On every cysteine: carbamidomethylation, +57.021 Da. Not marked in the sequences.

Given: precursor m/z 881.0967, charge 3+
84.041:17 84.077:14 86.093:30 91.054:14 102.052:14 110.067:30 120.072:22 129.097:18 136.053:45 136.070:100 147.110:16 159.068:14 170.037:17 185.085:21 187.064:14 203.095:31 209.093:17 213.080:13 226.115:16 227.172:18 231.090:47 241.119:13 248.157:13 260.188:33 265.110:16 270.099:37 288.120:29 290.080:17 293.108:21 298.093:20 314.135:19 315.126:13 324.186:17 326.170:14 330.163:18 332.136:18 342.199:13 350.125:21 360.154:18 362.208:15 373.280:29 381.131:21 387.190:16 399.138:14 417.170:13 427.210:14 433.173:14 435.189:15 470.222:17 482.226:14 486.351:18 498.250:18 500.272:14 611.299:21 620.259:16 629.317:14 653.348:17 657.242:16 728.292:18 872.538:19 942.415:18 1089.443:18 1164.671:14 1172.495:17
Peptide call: TETIAHCEFTTGEYEGTEVILLK
ID confidence: tentative, 60%
Assigned peaks:
84.041 17 ?
84.077 14 ?
86.093 30 ?
91.054 14 ?
102.052 14 ?
110.067 30 ?
120.072 22 ?
129.097 18 ?
136.053 45 ?
136.070 100 ?
147.110 16 y1
159.068 14 ?
170.037 17 ?
185.085 21 ?
187.064 14 ?
203.095 31 ?
209.093 17 ?
213.080 13 ?
226.115 16 ?
227.172 18 ?
231.090 47 ?
241.119 13 ?
248.157 13 ?
260.188 33 ?
265.110 16 ?
270.099 37 ?
288.120 29 ?
290.080 17 ?
293.108 21 ?
298.093 20 ?
314.135 19 b3-H2O
315.126 13 ?
324.186 17 ?
326.170 14 ?
330.163 18 ?
332.136 18 ?
342.199 13 ?
350.125 21 ?
360.154 18 ?
362.208 15 ?
373.280 29 y3
381.131 21 ?
387.190 16 ?
399.138 14 ?
417.170 13 ?
427.210 14 b4-H2O
433.173 14 ?
435.189 15 ?
470.222 17 ?
482.226 14 ?
486.351 18 ?
498.250 18 b5-H2O
500.272 14 ?
611.299 21 ?
620.259 16 ?
629.317 14 ?
653.348 17 ?
657.242 16 ?
728.292 18 ?
872.538 19 y8
942.415 18 b8
1089.443 18 ?
1164.671 14 y10
1172.495 17 b10-H2O

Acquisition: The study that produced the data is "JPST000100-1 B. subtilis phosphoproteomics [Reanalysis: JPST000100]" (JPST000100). Species: Bacillus subtilis. Sample details: extract: phosphopeptide enrichment. Protein digestion was performed with trypsin. Mass spectrometer used: TripleTOF 5600.